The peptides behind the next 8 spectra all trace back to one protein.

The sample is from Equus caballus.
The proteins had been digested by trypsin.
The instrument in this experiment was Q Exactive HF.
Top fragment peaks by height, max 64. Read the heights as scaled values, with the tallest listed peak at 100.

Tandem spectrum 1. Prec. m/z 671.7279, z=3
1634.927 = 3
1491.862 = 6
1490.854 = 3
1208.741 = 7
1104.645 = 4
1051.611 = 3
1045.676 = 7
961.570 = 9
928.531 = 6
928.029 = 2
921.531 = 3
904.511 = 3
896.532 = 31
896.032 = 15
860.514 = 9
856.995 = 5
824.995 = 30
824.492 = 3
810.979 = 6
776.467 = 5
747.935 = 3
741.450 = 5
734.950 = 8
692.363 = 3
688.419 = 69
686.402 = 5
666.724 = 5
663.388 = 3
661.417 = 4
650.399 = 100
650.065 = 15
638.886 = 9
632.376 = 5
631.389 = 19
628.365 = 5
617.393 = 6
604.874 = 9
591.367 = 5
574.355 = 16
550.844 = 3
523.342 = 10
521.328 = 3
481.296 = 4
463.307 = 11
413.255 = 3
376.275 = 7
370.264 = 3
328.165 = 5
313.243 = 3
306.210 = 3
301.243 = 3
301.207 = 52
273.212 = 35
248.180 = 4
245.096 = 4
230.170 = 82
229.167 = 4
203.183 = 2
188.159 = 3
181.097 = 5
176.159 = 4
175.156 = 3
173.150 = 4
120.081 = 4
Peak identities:
  376.275 y1
  463.307 y2
  591.367 y3
  688.419 y4
  1045.676 y5
  523.342 y5++
  1208.741 y6
  604.874 y6++
  661.417 y7++
  734.950 y8++
  856.995 y10++
  301.207 b1
  692.363 b4
  663.388 b7++
  824.995 y10-CH4SO++
  481.296 b3-CH4SO
  628.365 b4-CH4SO
  741.450 b5-CH4SO
  904.511 b6-CH4SO
  273.212 a1
  370.264 a2
  650.399 precursor-CH4SO+++
  120.081 imm(F)
  230.170 cleaved tag
Proposed sequence: (+229.16)-APM(+15.99)FIYK(+229.16)PQSK(+229.16) (almost certain)

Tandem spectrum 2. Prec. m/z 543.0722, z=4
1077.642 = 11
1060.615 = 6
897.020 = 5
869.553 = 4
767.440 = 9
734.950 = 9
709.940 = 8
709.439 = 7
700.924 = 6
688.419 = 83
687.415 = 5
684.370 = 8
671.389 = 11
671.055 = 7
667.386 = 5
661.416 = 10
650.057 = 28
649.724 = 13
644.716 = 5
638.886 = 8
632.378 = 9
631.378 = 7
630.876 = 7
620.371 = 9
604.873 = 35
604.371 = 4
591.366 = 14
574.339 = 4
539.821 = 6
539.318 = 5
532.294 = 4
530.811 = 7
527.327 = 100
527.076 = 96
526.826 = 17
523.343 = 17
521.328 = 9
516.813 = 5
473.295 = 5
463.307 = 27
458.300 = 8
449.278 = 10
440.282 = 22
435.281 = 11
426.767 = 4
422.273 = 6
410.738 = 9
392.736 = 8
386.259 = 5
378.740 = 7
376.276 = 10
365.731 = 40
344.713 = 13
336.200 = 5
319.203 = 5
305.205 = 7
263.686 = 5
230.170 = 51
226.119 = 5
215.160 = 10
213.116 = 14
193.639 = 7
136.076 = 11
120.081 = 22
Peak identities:
  376.276 y1
  463.307 y2
  591.366 y3
  688.419 y4
  344.713 y4++
  523.343 y5++
  604.873 y6++
  661.416 y7++
  734.950 y8++
  539.318 y9+++
  193.639 b1++
  574.339 y3-NH3
  671.389 y4-NH3
  336.200 y4-NH3++
  440.282 b2-NH3
  684.370 b4-NH3
  1060.615 b7-CH4SO
  527.076 precursor-CH4SO++++
  120.081 imm(F)
  136.076 imm(Y)
  230.170 cleaved tag
  527.327 precursor-CH4SO++++ iso1
Proposed sequence: (+229.16)-RAPM(+15.99)FIYK(+229.16)PQSK(+229.16) (almost certain)

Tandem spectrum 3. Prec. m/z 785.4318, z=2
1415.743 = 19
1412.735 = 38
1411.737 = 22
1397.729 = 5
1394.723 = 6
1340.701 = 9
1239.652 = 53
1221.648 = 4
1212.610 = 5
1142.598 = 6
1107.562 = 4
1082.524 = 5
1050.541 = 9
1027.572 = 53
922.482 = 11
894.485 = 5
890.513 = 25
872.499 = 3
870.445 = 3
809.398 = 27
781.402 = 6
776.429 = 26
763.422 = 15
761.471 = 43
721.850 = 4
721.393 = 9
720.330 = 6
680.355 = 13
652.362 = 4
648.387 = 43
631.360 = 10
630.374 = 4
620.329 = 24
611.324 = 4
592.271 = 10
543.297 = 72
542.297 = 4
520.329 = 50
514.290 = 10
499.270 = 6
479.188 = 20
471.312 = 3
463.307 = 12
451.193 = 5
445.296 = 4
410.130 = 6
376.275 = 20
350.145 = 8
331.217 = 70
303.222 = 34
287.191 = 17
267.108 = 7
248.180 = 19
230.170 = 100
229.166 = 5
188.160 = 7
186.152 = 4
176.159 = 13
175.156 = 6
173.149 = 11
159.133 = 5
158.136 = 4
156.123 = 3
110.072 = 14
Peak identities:
  376.275 y1
  463.307 y2
  520.329 y3
  648.387 y4
  761.471 y5
  890.513 y6
  1027.572 y7
  514.290 y7++
  1142.598 y8
  1239.652 y9
  620.329 y9++
  331.217 b1
  543.297 b3
  680.355 b4
  809.398 b5
  922.482 b6
  1050.541 b7
  1107.562 b8
  445.296 y2-H2O
  630.374 y4-H2O
  631.360 y4-NH3
  872.499 y6-H2O
  1221.648 y9-H2O
  611.324 y9-H2O++
  303.222 a1
  652.362 a4
  781.402 a5
  894.485 a6
  776.429 precursor-H2O++
  267.108 internal HE
  350.145 internal PDH
  479.188 internal PDHE
  592.271 internal PDHEI
  720.330 internal PDHEIQ
  110.072 imm(H)
  230.170 cleaved tag
Proposed sequence: (+229.16)-TPDHEIQGSK(+229.16) (almost certain)

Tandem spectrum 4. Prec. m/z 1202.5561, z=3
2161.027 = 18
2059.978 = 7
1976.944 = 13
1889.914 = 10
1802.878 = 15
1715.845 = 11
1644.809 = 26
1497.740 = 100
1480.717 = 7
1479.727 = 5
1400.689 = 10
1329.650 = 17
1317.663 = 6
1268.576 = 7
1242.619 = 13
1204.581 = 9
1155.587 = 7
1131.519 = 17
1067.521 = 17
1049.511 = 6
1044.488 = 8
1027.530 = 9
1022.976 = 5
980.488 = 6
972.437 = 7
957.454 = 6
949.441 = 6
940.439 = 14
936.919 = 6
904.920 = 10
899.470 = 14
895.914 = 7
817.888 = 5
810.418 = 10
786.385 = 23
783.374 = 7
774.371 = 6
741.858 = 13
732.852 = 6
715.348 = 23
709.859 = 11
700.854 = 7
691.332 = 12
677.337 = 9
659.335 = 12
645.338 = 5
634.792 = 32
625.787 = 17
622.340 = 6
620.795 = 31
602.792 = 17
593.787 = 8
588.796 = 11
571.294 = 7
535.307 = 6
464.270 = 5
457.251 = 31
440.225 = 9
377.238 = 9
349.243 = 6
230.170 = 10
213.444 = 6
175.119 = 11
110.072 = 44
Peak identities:
  175.119 y1
  457.251 y4
  571.294 y5
  715.348 y7
  786.385 y8
  899.470 y9
  1027.530 y10
  1155.587 y11
  1242.619 y12
  1329.650 y13
  1400.689 y14
  700.854 y14++
  1497.740 y15
  1644.809 y16
  1715.845 y17
  1802.878 y18
  1889.914 y19
  1976.944 y20
  377.238 b1
  464.270 b2
  535.307 b3
  622.340 b4
  810.418 b6
  957.454 b7
  1044.488 b8
  1131.519 b9
  1268.576 b10
  634.792 b10++
  691.332 b11++
  741.858 b12++
  440.225 y4-NH3
  1479.727 y15-H2O
  1480.717 y15-NH3
  2059.978 y21-CH4SO
  2161.027 y22-CH4SO
  980.488 b8-CH4SO
  1067.521 b9-CH4SO
  1204.581 b10-CH4SO
  625.787 b10-H2O++
  1317.663 b11-CH4SO
  732.852 b12-H2O++
  936.919 b16-H2O++
  972.437 b17-H2O++
  349.243 a1
  110.072 imm(H)
  230.170 cleaved tag
Proposed sequence: (+229.16)-FSASSTM(+15.99)SSHITM(+15.99)SSSAFPASSQQLAGSNPGQR (almost certain)

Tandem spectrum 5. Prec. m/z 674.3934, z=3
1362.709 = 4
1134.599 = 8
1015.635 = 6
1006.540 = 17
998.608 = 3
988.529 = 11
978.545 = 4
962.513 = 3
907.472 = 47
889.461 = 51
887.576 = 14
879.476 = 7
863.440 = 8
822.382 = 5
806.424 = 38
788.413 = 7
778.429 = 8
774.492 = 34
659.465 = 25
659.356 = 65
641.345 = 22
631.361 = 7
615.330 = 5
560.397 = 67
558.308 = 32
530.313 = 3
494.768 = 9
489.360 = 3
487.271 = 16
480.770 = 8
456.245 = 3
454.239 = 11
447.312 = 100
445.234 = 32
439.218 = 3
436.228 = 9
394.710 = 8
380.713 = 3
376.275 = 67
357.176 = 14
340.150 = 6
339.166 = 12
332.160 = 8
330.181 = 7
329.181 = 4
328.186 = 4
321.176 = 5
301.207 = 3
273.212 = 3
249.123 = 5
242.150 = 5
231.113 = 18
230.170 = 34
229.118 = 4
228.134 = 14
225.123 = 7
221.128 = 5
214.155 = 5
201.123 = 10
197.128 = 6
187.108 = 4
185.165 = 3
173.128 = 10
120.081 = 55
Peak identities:
  376.275 y1
  447.312 y2
  560.397 y3
  659.465 y4
  774.492 y5
  887.576 y6
  1015.635 y7
  301.207 b1
  487.271 b3
  558.308 b4
  659.356 b5
  806.424 b6
  907.472 b7
  1006.540 b8
  1134.599 b9
  1362.709 b11
  998.608 y7-NH3
  641.345 b5-H2O
  788.413 b6-H2O
  889.461 b7-H2O
  988.529 b8-H2O
  273.212 a1
  530.313 a4
  631.361 a5
  778.429 a6
  879.476 a7
  978.545 a8
  173.128 internal TV-CO
  201.123 internal TV
  214.155 internal QL-CO
  221.128 internal TF-CO
  228.134 internal VQ
  229.118 internal LD
  231.113 internal TF-H2O
  242.150 internal QL
  249.123 internal TF
  328.186 internal LDV
  329.181 internal TVQ
  357.176 internal QLD
  456.245 internal VQLD
  120.081 imm(F)
  230.170 cleaved tag
Proposed sequence: (+229.16)-AGEATFTVQLDVLAK(+229.16) (almost certain)

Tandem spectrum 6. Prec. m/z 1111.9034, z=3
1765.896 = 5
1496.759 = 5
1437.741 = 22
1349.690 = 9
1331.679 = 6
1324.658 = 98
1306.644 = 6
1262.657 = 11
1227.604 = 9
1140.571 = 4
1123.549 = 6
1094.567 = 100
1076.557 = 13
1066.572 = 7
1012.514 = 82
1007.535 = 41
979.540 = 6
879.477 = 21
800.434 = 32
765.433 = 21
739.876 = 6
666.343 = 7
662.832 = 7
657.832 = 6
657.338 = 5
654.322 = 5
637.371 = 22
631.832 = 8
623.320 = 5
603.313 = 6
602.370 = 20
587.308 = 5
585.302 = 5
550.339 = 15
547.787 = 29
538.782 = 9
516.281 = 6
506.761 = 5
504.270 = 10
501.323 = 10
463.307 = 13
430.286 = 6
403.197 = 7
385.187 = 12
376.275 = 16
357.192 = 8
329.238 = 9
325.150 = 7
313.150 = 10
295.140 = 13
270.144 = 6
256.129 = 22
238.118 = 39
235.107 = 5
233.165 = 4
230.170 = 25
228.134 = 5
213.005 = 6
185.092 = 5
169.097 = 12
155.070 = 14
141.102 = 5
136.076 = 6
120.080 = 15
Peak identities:
  376.275 y1
  463.307 y2
  550.339 y3
  637.371 y4
  800.434 y5
  1012.514 y7
  506.761 y7++
  1140.571 y8
  1227.604 y9
  1324.658 y10
  662.832 y10++
  1437.741 y11
  329.238 b1
  430.286 b2
  501.323 b3
  602.370 b4
  765.433 b5
  879.477 b6
  1007.535 b7
  1094.567 b8
  1262.657 b10
  1349.690 b11
  1496.759 b12
  1123.549 y8-NH3
  1306.644 y10-H2O
  654.322 y10-NH3++
  1076.557 b8-H2O
  1331.679 b11-H2O
  1765.896 b15-H2O
  979.540 a7
  1066.572 a8
  141.102 internal PA-CO
  169.097 internal PA
  185.092 internal SP
  235.107 internal SF
  238.118 internal SPA-H2O
  256.129 internal SPA
  295.140 internal QSP-H2O
  313.150 internal QSP
  403.197 internal PASF
  516.281 internal PASFL
  603.313 internal PASFLS
  120.080 imm(F)
  136.076 imm(Y)
  230.170 cleaved tag
Proposed sequence: (+229.16)-VTATYNQSPASFLSSILPSQPDYSSSK(+229.16) (almost certain)

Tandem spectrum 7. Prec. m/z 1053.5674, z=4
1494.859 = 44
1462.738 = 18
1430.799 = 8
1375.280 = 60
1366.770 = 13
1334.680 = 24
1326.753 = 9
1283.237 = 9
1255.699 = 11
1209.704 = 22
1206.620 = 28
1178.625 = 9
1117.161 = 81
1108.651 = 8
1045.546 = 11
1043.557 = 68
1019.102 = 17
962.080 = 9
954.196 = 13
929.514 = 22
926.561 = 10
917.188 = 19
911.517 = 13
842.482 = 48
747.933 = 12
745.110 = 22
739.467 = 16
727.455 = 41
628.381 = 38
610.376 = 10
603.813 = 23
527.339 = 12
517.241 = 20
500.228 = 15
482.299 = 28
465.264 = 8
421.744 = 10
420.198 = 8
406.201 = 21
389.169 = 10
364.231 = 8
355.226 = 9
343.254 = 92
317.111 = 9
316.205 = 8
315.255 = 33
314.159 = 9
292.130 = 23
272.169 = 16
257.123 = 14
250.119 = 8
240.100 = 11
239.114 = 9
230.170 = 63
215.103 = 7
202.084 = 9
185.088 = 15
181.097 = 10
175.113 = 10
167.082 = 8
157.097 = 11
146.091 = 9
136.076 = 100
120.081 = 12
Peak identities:
  272.169 y2
  1494.859 y12
  747.933 y12++
  926.561 y13++
  962.080 y14++
  1019.102 y15++
  1117.161 y17++
  745.110 y17+++
  1209.704 y19++
  1283.237 y20++
  1326.753 y21++
  1375.280 y22++
  917.188 y22+++
  343.254 b1
  527.339 b3
  628.381 b4
  727.455 b5
  842.482 b6
  929.514 b7
  1043.557 b8
  1206.620 b9
  1334.680 b10
  1462.738 b11
  1108.651 y17-NH3++
  1366.770 y22-NH3++
  1430.799 y23-NH3++
  610.376 b4-H2O
  315.255 a1
  1178.625 a9
  202.084 internal SN
  215.103 internal VD
  257.123 internal QQ
  292.130 internal YQ
  317.111 internal DSN
  517.241 internal YQQP
  739.467 internal PVNAK(+229.16)
  120.081 imm(F)
  136.076 imm(Y)
  230.170 cleaved tag
Proposed sequence: (+229.16)-IPSTVDSNYQQPSFGQPVNAK(+229.16)PSQSANAK(+229.16)PIPR (almost certain)

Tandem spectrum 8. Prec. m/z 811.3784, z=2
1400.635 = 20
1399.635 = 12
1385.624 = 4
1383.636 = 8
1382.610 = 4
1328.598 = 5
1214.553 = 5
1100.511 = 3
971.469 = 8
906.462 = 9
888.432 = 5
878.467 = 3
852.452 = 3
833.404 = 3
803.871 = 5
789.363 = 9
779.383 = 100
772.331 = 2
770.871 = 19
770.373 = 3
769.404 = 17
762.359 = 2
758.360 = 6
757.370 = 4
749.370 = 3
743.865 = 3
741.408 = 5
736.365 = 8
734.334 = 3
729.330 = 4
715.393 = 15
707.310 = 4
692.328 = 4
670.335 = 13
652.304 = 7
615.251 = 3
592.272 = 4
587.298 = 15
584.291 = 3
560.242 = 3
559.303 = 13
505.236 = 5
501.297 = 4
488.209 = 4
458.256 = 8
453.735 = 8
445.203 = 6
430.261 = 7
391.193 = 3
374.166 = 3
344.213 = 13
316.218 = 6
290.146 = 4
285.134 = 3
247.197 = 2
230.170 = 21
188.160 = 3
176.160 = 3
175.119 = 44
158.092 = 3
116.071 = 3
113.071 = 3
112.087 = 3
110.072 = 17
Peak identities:
  175.119 y1
  290.146 y2
  391.193 y3
  505.236 y4
  652.304 y5
  789.363 y6
  888.432 y7
  344.213 b1
  458.256 b2
  587.298 b3
  734.334 b4
  833.404 b5
  158.092 y1-NH3
  374.166 y3-NH3
  488.209 y4-NH3
  772.331 y6-NH3
  971.469 y8-CH4SO
  670.335 b4-CH4SO
  769.404 b5-CH4SO
  906.462 b6-CH4SO
  1100.511 b7-NH3
  1214.553 b8-NH3
  316.218 a1
  430.261 a2
  559.303 a3
  779.383 precursor-CH4SO++
  110.072 imm(H)
  112.087 imm(R-NH3)
  230.170 cleaved tag
Proposed sequence: (+229.16)-NNEM(+15.99)VHFNTDR (almost certain)

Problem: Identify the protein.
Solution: Myotilin (MYOT, A0A9L0SLA5).

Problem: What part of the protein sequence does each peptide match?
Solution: FSASSTMSSHITMSSSAFPASSQQLAGSNPGQR (362-394), VTATYNQSPASFLSSILPSQPDYSSSK (395-421), IPSTVDSNYQQPSFGQPVNAKPSQSANAKPIPR (422-454), TPDHEIQGSK (455-464), AGEATFTVQLDVLAK (639-653), RAPMFIYKPQSK (657-668), APMFIYKPQSK (658-668), NNEMVHFNTDR (695-705).

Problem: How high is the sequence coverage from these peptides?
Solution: 141 of 808 amino acid residues (17%).